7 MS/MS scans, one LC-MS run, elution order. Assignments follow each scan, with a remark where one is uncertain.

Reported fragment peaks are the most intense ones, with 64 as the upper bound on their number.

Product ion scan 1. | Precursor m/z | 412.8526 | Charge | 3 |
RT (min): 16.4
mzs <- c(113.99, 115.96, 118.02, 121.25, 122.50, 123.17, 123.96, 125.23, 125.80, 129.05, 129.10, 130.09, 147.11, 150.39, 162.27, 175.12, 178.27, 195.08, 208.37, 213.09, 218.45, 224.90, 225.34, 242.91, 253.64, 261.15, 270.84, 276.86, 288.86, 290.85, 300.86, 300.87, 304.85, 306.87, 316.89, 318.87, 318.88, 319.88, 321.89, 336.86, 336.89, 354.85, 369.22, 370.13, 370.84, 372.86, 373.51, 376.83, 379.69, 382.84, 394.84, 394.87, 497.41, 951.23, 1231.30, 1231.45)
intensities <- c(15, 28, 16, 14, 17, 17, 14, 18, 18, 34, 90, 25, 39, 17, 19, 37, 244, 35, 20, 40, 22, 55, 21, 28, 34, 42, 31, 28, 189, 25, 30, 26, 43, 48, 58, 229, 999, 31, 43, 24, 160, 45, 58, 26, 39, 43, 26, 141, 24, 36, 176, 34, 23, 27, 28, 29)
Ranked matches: no confident match

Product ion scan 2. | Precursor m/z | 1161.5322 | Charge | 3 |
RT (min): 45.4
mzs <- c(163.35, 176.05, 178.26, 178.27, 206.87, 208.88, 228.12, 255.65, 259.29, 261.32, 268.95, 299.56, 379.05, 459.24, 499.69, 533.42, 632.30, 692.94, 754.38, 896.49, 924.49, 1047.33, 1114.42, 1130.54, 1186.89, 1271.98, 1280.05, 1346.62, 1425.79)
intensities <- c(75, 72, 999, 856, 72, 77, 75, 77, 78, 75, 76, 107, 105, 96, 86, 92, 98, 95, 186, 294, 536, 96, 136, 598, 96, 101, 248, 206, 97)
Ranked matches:
- SAGRPDAVGLPGPGGSEDTNSDVSEPSGSAVSSPGER, probability 60%
Ion assignments: y6 = 632.30, y12 = 1130.54, y14 = 1346.62, y27 2+ = 1280.05, b8 = 754.38, b10 = 924.49, a10 = 896.49

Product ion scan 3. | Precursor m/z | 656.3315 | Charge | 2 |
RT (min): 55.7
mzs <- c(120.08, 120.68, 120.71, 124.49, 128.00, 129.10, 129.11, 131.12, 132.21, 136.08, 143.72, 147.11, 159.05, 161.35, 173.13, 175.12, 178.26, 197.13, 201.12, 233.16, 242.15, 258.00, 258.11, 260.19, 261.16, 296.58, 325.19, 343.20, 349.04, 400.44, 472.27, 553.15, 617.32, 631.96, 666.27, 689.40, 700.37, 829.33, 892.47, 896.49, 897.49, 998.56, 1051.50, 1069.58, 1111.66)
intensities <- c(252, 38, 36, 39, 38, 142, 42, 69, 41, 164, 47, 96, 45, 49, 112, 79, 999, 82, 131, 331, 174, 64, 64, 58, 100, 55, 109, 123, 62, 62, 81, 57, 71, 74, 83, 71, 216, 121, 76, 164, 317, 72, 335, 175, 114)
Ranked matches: unidentified

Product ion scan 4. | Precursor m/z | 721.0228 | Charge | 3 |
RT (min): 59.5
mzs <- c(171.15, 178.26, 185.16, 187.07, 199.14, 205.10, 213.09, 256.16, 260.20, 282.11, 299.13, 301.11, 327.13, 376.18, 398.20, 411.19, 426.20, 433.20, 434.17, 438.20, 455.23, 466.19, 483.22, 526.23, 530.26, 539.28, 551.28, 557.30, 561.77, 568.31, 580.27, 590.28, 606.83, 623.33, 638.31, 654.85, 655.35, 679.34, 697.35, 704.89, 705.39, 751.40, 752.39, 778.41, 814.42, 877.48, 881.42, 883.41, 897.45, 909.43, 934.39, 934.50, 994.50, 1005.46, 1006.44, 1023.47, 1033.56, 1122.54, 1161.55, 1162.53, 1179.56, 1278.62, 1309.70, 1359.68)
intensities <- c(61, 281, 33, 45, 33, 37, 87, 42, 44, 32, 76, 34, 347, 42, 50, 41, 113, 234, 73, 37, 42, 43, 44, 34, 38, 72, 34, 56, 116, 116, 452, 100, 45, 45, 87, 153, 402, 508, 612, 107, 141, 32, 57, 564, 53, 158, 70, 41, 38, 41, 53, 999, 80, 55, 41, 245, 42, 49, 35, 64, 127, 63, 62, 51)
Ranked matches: no reliable match

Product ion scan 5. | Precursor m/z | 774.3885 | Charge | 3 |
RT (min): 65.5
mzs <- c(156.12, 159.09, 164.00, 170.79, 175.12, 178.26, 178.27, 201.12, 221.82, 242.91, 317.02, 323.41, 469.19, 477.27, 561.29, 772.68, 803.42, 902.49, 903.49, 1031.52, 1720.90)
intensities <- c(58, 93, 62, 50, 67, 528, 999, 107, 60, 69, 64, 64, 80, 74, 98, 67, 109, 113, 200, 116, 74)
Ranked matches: no confident match

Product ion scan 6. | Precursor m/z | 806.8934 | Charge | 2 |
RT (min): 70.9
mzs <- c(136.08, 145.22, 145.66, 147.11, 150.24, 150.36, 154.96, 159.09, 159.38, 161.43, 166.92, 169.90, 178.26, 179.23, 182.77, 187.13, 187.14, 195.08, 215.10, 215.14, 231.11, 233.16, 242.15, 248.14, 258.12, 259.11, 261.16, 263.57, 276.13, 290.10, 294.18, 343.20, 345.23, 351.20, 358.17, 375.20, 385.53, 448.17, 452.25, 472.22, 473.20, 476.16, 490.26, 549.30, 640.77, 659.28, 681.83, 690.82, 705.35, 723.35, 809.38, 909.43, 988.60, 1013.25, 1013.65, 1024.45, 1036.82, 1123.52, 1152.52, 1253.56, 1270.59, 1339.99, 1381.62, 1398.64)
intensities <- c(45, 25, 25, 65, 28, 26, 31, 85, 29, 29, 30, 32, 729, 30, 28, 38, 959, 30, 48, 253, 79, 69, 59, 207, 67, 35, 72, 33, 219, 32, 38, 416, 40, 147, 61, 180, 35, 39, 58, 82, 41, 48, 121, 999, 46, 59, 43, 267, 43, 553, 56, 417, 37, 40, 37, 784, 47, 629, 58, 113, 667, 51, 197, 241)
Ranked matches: unidentified

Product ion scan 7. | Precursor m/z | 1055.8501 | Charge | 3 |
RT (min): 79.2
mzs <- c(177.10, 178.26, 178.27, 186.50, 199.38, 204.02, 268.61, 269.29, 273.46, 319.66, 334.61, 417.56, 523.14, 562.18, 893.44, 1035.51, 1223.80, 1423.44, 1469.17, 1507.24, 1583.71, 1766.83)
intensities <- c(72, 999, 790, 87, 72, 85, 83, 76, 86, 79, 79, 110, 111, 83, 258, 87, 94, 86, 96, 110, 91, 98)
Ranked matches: unknown

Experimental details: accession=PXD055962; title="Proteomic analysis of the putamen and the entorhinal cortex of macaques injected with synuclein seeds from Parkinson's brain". Baboons were injected in the striatum with small or large alpha-synuclein proteopathic seeds purified from Parkinson's disease brains to study prion-like spreading in primates. Proteomics of the putamen (local) and entorhinal cortex (distant) was performed to assess temporal and spatial responses to seed injection. Putamen and entorhinal cortex patches lysed in RIPA; 5 µg protein short SDS-PAGE, in-gel trypsin digestion, peptide extraction; label-free LC-MS/MS on Orbitrap Fusion Lumos. Conditions of this sample: organism: Papio (baboon). Digestion protease: trypsin. The spectra come from Orbitrap Fusion Lumos, and fragmentation was by HCD.